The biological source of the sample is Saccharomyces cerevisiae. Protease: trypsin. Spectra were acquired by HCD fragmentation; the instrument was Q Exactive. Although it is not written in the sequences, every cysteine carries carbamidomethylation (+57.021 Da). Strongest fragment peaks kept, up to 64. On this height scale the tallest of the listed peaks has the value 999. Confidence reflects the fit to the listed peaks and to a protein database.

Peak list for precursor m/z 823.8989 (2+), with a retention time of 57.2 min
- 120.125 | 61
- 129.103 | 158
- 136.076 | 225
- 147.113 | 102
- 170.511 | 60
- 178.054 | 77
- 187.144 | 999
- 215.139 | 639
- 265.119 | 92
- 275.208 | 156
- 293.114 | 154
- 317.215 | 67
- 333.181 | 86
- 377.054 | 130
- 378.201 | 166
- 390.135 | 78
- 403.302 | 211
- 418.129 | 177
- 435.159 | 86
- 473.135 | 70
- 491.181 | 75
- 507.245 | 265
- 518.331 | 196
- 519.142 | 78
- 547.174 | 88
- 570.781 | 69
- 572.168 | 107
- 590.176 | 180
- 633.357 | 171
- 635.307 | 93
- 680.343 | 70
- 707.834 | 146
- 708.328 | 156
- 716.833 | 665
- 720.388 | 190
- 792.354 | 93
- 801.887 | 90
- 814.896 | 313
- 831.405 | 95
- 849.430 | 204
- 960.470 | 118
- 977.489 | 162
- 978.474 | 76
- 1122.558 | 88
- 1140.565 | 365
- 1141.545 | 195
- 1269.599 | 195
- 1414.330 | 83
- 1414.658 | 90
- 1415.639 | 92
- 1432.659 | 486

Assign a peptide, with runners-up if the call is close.
TIYEYQESN[Deamidated]DKKK
Estimated probability: 99%
Other possibilities: none in contention

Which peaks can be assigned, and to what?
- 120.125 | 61 ?
- 129.103 | 158 y1-H2O+
- 136.076 | 225 Imm-Y
- 147.113 | 102 y1+
- 170.511 | 60 ?
- 178.054 | 77 ?
- 187.144 | 999 a2+
- 215.139 | 639 b2+
- 265.119 | 92 internal YE-CO
- 275.208 | 156 y2+
- 293.114 | 154 internal YE
- 317.215 | 67 ?
- 333.181 | 86 ?
- 377.054 | 130 ?
- 378.201 | 166 b3+
- 390.135 | 78 ?
- 403.302 | 211 y3+
- 418.129 | 177 ?
- 435.159 | 86 ?
- 473.135 | 70 ?
- 491.181 | 75 ?
- 507.245 | 265 b4+
- 518.331 | 196 y4+
- 519.142 | 78 ?
- 547.174 | 88 ?
- 570.781 | 69 y9++
- 572.168 | 107 ?
- 590.176 | 180 ?
- 633.357 | 171 y5+
- 635.307 | 93 y10++
- 680.343 | 70 ?
- 707.834 | 146 y11-H2O++
- 708.328 | 156 ?
- 716.833 | 665 y11++
- 720.388 | 190 y6+
- 792.354 | 93 ?
- 801.887 | 90 ?
- 814.896 | 313 prec-H2O++
- 831.405 | 95 ?
- 849.430 | 204 y7+
- 960.470 | 118 y8-NH3+
- 977.489 | 162 y8+
- 978.474 | 76 ?
- 1122.558 | 88 ?
- 1140.565 | 365 ?
- 1141.545 | 195 ?
- 1269.599 | 195 y10+
- 1414.330 | 83 ?
- 1414.658 | 90 y11-H2O+
- 1415.639 | 92 y11-NH3+
- 1432.659 | 486 y11+